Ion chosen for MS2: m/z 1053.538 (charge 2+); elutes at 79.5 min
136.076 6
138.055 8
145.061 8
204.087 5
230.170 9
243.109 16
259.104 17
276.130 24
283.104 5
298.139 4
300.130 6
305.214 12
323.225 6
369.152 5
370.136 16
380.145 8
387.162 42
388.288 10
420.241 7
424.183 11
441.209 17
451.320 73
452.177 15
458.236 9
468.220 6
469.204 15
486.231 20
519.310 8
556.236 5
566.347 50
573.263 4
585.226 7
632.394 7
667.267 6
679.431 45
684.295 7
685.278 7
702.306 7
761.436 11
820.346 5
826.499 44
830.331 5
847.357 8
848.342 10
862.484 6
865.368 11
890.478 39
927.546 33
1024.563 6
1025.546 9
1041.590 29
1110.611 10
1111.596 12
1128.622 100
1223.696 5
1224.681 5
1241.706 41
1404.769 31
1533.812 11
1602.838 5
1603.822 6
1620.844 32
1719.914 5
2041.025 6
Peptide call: SGNQVSEYISNTFLDK[TMTpro] (prob. 99%)
Mods: a TMTpro tag on K16; Calculated mass: 2105.0602 Da; Share of listed intensity explained: 77%; Bonds covered: 14 of 15; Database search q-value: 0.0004; Order not shown by the fragments: S1-G2
What each peak is: 136.076 [imm. Y], 145.061 [b2], 243.109 [internal-NQ], 259.104 [b3], 300.130 [internal-GNQ], 305.214 [cleaved tag], 369.152 [b4-H2O], 370.136 [b4-NH3], 380.145 [internal-SEY], 387.162 [b4], 451.320 [y1], 458.236 [a5], 468.220 [b5-H2O], 469.204 [b5-NH3], 486.231 [b5], 556.236 [b6-NH3], 566.347 [y2], 573.263 [b6], 679.431 [y3], 684.295 [b7-H2O], 685.278 [b7-NH3], 702.306 [b7], 826.499 [y4], 847.357 [b8-H2O], 848.342 [b8-NH3], 865.368 [b8], 927.546 [y5], 1024.563 [y6-NH3], 1041.590 [y6], 1110.611 [y7-H2O], 1111.596 [y7-NH3], 1128.622 [y7], 1223.696 [y8-H2O], 1224.681 [y8-NH3], 1241.706 [y8], 1404.769 [y9], 1533.812 [y10], 1602.838 [y11-H2O], 1603.822 [y11-NH3], 1620.844 [y11], 1719.914 [y12]

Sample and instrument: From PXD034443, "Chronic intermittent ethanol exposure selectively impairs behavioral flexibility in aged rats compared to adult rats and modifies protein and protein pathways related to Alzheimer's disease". Sample: Rattus norvegicus. Conditions of this sample: material: hippocampus; time: young adult (8 weeks old at start); tmt mix: ethanol gavage and water gavage rats; fraction: 22. The protease here was trypsin. Spectra from Q Exactive HF.